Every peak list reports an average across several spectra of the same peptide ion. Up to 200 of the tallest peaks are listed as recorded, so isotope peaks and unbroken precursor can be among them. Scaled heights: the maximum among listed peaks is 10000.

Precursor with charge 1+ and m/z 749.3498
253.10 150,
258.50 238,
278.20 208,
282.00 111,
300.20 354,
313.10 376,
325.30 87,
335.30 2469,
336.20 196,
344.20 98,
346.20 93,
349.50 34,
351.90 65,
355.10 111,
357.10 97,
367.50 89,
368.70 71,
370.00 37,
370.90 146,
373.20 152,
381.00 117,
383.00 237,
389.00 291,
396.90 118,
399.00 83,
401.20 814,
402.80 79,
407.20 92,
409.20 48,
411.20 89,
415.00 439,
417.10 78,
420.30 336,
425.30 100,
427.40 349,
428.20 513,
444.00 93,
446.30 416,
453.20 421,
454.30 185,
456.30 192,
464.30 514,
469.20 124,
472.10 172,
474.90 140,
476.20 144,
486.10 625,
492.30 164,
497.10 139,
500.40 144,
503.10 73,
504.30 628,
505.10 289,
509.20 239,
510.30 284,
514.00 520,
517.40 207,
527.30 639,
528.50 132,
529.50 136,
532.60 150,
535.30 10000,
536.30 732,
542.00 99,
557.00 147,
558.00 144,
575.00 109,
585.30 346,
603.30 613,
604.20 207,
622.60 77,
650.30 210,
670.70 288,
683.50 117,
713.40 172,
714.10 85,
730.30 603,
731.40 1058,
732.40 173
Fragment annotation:
* 335.30 = y3
* 535.30 = y5
* 585.30 = b6-H2O
* 731.40 = prec-H2O
* 536.30 = y5 isotope
Proposed sequence: VDAEGMK (near certain)
Molecular formula: C30H52N8O12S
Calculated monoisotopic mass: 748.3425 Da
Intensity explained: 47%
Organism: Escherichia coli
Order not shown by the fragments: V1-D2, A3-E4, G5-K7

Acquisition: Sample from Escherichia coli. Spectra were acquired by CID fragmentation. MS2 resolution: low (0.5 m/z tolerance).